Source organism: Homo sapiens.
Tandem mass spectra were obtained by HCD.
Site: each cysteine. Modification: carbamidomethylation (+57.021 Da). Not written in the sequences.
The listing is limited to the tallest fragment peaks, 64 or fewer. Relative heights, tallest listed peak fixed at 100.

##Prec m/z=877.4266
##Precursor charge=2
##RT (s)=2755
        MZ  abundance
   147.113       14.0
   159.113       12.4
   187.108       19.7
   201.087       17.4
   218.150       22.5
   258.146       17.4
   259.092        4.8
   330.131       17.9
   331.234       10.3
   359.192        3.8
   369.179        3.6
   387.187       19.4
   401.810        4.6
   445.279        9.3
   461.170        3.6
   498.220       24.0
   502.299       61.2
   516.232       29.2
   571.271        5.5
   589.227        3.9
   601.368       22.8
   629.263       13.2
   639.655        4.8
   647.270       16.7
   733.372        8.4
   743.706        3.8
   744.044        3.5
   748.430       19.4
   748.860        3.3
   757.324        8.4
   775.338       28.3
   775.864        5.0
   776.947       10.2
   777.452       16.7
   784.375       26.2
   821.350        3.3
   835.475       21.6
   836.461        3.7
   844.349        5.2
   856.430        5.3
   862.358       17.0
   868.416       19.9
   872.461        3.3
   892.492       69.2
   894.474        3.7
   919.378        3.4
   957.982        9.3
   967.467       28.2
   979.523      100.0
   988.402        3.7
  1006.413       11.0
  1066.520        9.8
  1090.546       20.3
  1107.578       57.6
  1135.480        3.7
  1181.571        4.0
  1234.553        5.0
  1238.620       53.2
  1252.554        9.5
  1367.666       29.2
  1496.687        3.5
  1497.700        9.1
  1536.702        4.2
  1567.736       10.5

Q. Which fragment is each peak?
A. 147.11 is y1 +K, 218.15 is y2 +A, 331.23 is y3 +L, 445.28 is y4 +N, 502.30 is y5 +G, 601.37 is y6 +V, 748.43 is y7 +F, 835.48 is y8 +S, 892.49 is y9 +G, 979.52 is y10 +S, 1107.58 is y11 +Q, 1238.62 is y12 +M, 1367.67 is y13 +E, 1496.69 is y14 +E, 748.86 is y14 2+, 1567.74 is y15 +A, 784.38 is y15 2+, 187.11 is b2 +SV, 258.15 is b3 +A, 387.19 is b4 +E, 516.23 is b5 +E, 647.27 is b6 +M, 775.34 is b7 +Q, 862.36 is b8 +S, 919.38 is b9 +G, 1006.41 is b10 +S, 1252.55 is b12 +FV, 1536.70 is b15 +GNL, 1090.55 is y11-NH3, 775.86 is y15-NH3 2+, 369.18 is b4-H2O, 498.22 is b5-H2O, 629.26 is b6-H2O, 757.32 is b7-H2O, 844.35 is b8-H2O, 988.40 is b10-H2O, 1135.48 is b11-H2O, 1234.55 is b12-H2O, 159.11 is a2, 359.19 is a4, 868.42 is precursor-H2O 2+, 201.09 is int AE, 259.09 is int EE, 330.13 is int AEE, 461.17 is int AEEM

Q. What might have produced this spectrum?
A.
1. SVAEEMQSGSFVGNLAK - 99%